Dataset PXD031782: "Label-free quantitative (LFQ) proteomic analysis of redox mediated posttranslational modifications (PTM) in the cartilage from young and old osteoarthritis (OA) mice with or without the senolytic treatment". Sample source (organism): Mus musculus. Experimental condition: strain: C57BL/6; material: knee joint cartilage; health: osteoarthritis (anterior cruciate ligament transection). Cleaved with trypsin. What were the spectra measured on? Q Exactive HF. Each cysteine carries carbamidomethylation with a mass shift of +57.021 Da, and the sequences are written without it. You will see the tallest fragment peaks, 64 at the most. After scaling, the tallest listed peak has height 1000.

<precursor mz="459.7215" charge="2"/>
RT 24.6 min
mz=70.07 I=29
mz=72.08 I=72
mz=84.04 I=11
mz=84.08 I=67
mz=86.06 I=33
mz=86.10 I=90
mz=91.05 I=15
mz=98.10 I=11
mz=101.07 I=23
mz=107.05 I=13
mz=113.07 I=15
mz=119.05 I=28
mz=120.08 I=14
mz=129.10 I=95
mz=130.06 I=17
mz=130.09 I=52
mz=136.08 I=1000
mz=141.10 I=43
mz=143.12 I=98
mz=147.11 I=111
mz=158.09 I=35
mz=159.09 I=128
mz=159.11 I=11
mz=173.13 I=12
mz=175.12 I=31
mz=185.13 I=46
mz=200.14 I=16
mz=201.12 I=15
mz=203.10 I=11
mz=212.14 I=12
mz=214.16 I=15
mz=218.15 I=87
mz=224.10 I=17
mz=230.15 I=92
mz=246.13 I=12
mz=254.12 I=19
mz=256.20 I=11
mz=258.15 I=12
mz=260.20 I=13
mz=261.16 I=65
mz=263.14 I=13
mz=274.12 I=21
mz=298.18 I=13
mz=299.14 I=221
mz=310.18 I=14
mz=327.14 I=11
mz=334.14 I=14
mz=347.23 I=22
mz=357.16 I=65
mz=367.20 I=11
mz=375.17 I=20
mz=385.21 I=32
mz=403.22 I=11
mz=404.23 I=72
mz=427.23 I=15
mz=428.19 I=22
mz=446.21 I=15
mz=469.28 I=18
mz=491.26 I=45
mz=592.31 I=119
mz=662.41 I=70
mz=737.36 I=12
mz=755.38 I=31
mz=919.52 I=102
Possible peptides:
1) YYTSWAK (confidence 0.99)
Mass error: +0.1 ppm
Intensity explained: 63%
Backbone bonds with an ion: 6 of 6
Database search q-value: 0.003
Observed mass: 917.428 Da
Peptide ends: one end was not made by the enzyme
Annotation: Imm-K-NH3 = 84.08 | y1-H2O = 129.10 | y1-NH3 = 130.09 | Imm-Y = 136.08 | y1 = 147.11 | Imm-W = 159.09 | y2-H2O = 200.14 | y2-NH3 = 201.12 | y2 = 218.15 | int. SW-CO = 246.13 | int. SW = 274.12 | a2 = 299.14 | b2 = 327.14 | int. TSW-H2O = 357.16 | int. TSW = 375.17 | y3 = 404.23 | int. TSWA = 446.21 | y4 = 491.26 | y5 = 592.31 | y6-H2O = 737.36 | y6 = 755.38